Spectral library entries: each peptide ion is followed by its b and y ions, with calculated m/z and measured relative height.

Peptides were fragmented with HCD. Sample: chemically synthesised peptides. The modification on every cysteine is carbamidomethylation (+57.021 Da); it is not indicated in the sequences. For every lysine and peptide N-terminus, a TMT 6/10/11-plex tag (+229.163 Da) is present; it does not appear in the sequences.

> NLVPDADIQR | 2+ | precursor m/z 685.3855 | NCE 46
BEGIN PEAKS
175.119; 509 = y1
303.178; 110 = y2
344.213; 999 = b1
416.262; 529 = y3
457.297; 719 = b2
531.289; 20 = y4
556.366; 340 = b3
602.326; 280 = y5
717.353; 20 = y6
768.445; 70 = b5
814.405; 80 = y7
913.474; 20 = y8
954.509; 50 = b7
1026.558; 10 = y9
END PEAKS

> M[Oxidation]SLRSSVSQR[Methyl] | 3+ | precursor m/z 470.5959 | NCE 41
BEGIN PEAKS
189.135; 999 = y1
317.193; 140 = y2
377.206; 70 = b1
404.225; 779 = y3
417.233; 50 = y7^2+
454.247; 30 = b6^2+
464.238; 150 = b2
473.775; 969 = y8^2+
503.294; 400 = y4
503.781; 20 = b7^2+
517.291; 689 = y9^2+
547.297; 30 = b8^2+
577.322; 50 = b3
590.326; 490 = y5
677.358; 879 = y6
END PEAKS

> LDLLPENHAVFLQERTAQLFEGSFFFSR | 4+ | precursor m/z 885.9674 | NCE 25
BEGIN PEAKS
581.327; 666 = b8^2+
616.845; 999 = b9^2+
666.380; 666 = b10^2+
898.820; 333 = b21^3+
1105.555; 666 = y18^2+
1155.089; 666 = y19^2+
1190.608; 666 = y20^2+
END PEAKS

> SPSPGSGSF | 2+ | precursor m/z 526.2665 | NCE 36
BEGIN PEAKS
166.086; 539 = y1
253.118; 180 = y2
317.202; 210 = b1
501.287; 999 = b3
551.246; 90 = y6
655.361; 310 = b5
742.393; 230 = b6
799.415; 260 = b7
886.447; 100 = b8
END PEAKS

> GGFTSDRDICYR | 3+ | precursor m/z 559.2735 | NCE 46
BEGIN PEAKS
175.119; 999 = y1
287.192; 140 = b1
338.182; 270 = y2
344.213; 859 = b2
441.716; 200 = y6^2+
475.748; 120 = b7^2+
491.282; 679 = b3
498.213; 400 = y3
533.262; 719 = b8^2+
589.804; 40 = b9^2+
592.329; 250 = b4
611.297; 709 = y4
669.819; 20 = b10^2+
679.361; 100 = b5
695.314; 20 = y11^2+
726.324; 390 = y5
794.388; 230 = b6
END PEAKS

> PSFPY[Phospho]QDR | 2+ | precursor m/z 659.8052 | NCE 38
BEGIN PEAKS
175.119; 999 = y1
290.146; 80 = y2
414.255; 350 = b2
561.323; 529 = b3
758.287; 260 = y5
901.406; 70 = b5
905.355; 90 = y6
992.387; 100 = y7
1144.491; 250 = b7
END PEAKS

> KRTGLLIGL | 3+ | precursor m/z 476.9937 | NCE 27
BEGIN PEAKS
132.102; 375 = y1
189.123; 999 = y2
507.845; 125 = b5^2+
564.387; 749 = b6^2+
620.929; 874 = b7^2+
649.440; 500 = b8^2+
END PEAKS

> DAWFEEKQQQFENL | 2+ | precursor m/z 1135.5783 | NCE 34
BEGIN PEAKS
132.102; 10 = y1
246.145; 60 = y2
345.197; 999 = b1
416.234; 709 = b2
602.314; 519 = b3
682.866; 220 = b7^2+
746.895; 310 = b8^2+
749.382; 240 = b4
810.925; 490 = b9^2+
874.954; 559 = b10^2+
878.425; 270 = b5
948.488; 240 = b11^2+
1007.467; 230 = b6
1013.010; 300 = b12^2+
1070.031; 160 = b13^2+
1263.689; 70 = y8
1364.725; 60 = b7
1392.732; 40 = y9
1492.784; 50 = b8
1521.775; 40 = y10
1668.843; 40 = y11
END PEAKS

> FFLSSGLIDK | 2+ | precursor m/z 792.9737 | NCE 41
BEGIN PEAKS
376.276; 999 = y1
377.239; 819 = b1
491.303; 300 = y2
524.307; 719 = b2
604.387; 180 = y3
637.391; 320 = b3
717.471; 60 = y4
724.423; 190 = b4
774.492; 120 = y5
811.455; 100 = b5
861.524; 120 = y6
868.477; 250 = b6
948.556; 170 = y7
981.561; 150 = b7
1061.640; 80 = y8
1094.645; 50 = b8
1208.709; 70 = y9
1209.672; 110 = b9
END PEAKS

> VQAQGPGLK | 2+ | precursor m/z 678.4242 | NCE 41
BEGIN PEAKS
329.239; 909 = b1
376.276; 999 = y1
457.297; 809 = b2
489.360; 100 = y2
528.334; 460 = b3
643.434; 639 = y4
656.393; 659 = b4
700.456; 949 = y5
713.414; 480 = b5
828.514; 260 = y6
867.489; 230 = b7
899.551; 450 = y7
1027.610; 160 = y8
END PEAKS

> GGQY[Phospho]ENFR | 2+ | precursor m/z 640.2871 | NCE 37
BEGIN PEAKS
175.119; 999 = y1
287.192; 290 = b1
322.187; 350 = y2
344.213; 220 = b2
436.230; 370 = y3
472.272; 589 = b3
565.273; 60 = y4
715.301; 320 = b4
808.303; 70 = y5
844.344; 350 = b5
936.361; 20 = y6
958.387; 470 = b6
993.383; 150 = y7
END PEAKS

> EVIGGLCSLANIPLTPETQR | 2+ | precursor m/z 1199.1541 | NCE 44
BEGIN PEAKS
175.119; 160 = y1
303.178; 40 = y2
359.213; 999 = b1
404.225; 120 = y3
458.281; 490 = b2
533.268; 10 = y4
571.365; 170 = b3
628.387; 120 = b4
630.321; 130 = y5
685.408; 220 = b5
731.368; 30 = y6
798.492; 100 = b6
941.505; 120 = y8
958.523; 50 = b7
1045.555; 60 = b8
1054.589; 20 = y9
1158.639; 20 = b9
1168.632; 10 = y10
1229.676; 20 = b10
1239.669; 20 = y11
1343.719; 20 = b11
1439.785; 10 = y13
END PEAKS